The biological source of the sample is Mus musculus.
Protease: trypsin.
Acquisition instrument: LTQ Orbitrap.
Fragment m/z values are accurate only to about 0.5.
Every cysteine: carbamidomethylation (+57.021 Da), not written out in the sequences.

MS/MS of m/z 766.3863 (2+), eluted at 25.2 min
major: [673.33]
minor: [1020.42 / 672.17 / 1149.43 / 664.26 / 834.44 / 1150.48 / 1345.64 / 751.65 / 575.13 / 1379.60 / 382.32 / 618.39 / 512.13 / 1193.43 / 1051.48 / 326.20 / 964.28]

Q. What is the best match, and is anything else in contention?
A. SVPVEGESEHVSAAK(+6)
Conf.: near certain

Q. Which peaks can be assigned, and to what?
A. 673.33 [y13++], 1020.42 [y10+], 1149.43 [y11+], 664.26 [y13-H2O++], 834.44 [y8+], 1150.48 [b11+], 1345.64 [y13+], 575.13 [y11++], 1379.60 [b14+], 618.39 [y6+], 1051.48 [b10+]

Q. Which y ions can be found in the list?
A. y6, y8, y10, y11 and y13.

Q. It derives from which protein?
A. General vesicular transport factor p115 (Uso1, Q9Z1Z0), residues 828 to 842.

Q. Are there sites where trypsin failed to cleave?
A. No site was missed.

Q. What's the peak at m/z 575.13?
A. At m/z 575.13 the ion is y11++, which denotes the last 11 residues (EGESEHVSAAK), charge 2+.